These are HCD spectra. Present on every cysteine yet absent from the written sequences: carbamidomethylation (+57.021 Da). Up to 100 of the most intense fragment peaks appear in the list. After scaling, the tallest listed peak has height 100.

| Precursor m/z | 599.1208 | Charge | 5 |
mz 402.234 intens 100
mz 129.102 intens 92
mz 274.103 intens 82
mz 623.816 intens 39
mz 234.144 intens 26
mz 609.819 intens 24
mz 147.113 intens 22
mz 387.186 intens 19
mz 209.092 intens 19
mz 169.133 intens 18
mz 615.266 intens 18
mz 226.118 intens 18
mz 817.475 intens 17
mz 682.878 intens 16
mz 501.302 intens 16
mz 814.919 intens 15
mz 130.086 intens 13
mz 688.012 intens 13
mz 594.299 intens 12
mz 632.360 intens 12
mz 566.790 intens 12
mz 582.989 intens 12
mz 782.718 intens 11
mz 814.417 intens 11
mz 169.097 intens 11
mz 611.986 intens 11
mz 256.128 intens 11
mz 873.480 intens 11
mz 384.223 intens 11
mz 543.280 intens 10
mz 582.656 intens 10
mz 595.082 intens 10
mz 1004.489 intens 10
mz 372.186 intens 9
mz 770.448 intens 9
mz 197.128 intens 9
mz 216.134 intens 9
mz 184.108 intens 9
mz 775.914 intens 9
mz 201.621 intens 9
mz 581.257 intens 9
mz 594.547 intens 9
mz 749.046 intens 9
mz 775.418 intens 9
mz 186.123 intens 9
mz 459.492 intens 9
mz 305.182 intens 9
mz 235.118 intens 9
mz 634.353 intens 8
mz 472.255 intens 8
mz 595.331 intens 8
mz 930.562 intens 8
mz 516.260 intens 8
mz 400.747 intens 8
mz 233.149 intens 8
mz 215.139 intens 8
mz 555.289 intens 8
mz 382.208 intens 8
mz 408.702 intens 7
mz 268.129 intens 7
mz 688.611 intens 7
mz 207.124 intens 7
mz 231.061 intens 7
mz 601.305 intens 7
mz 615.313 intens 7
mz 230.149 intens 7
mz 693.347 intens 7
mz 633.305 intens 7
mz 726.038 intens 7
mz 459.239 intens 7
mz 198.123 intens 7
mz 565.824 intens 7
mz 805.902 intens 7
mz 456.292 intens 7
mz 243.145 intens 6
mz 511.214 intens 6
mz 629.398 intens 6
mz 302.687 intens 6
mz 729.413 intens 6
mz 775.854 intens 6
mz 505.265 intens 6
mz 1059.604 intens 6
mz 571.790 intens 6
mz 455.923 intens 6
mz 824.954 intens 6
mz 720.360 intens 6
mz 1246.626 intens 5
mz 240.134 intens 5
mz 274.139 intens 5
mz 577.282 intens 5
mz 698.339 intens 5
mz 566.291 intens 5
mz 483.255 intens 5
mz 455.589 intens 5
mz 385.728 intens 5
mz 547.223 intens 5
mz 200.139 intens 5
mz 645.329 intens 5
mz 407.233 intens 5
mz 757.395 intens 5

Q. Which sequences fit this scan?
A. NKEQDQRPLHPVANPHAEISTKVPASK (99%)

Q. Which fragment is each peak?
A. {"147.11": "y1", "234.14": "y2", "305.18": "y3", "402.23": "y4", "201.62": "y4^2+", "501.30": "y5", "629.40": "y6", "817.48": "y8", "930.56": "y9", "1059.60": "y10", "565.82": "y11^2+", "634.35": "y12^2+", "682.88": "y13^2+", "455.59": "y13^3+", "775.42": "y15^2+", "824.95": "y16^2+", "873.48": "y17^2+", "582.66": "y17^3+", "243.15": "b2", "372.19": "b3", "615.27": "b5", "555.29": "b9^2+", "1246.63": "b10", "623.82": "b10^2+", "757.40": "b13^2+", "505.27": "b13^3+", "814.42": "b14^2+", "543.28": "b14^3+", "688.01": "b18^3+", "129.10": "y1-H2O", "130.09": "y1-NH3", "216.13": "y2-H2O", "384.22": "y4-H2O", "226.12": "b2-NH3", "805.90": "b14-NH3^2+", "169.10": "internal PA", "169.13": "internal PV-CO", "197.13": "internal PV", "207.12": "internal HP-CO", "230.15": "internal TK", "235.12": "internal HP", "256.13": "internal PAS", "382.21": "internal PVAN", "455.92": "y13^3+ isotope", "582.99": "y17^3+ isotope", "775.91": "y15^2+ isotope", "814.92": "b14^2+ isotope"}